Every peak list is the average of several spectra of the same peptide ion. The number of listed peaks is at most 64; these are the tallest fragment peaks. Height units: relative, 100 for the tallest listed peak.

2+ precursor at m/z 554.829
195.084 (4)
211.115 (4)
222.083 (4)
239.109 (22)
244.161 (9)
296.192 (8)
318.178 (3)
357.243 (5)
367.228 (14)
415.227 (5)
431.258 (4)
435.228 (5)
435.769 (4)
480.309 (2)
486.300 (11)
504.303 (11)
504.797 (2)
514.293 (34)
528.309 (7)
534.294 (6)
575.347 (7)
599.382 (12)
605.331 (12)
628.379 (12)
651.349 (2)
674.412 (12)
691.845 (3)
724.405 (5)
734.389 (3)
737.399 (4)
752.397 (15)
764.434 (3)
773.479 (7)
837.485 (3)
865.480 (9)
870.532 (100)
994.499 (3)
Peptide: THPVVAFLPK
Confidence: high, 99%
Modified residues: none; Backbone bonds with an ion: 7 of 9; Order taken from the database: T1-H2, P9-K10
Annotation:
mz,ion
211.115,a2
239.109,b2
244.161,y2
296.192,int(PVV)
318.178,int(VAF)
357.243,y3
367.228,int(PVVA)
431.258,int(VAFL)
435.228,b4
435.769,y8²⁺
486.300,y4-H2O
514.293,int(PVVAF)
534.294,b5
575.347,y5
605.331,b6
674.412,y6
724.405,a7
734.389,b7-H2O
752.397,b7
773.479,y7
837.485,a8
865.480,b8
870.532,y8

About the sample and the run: Sample from Zea mays. Which fragmentation method? CID.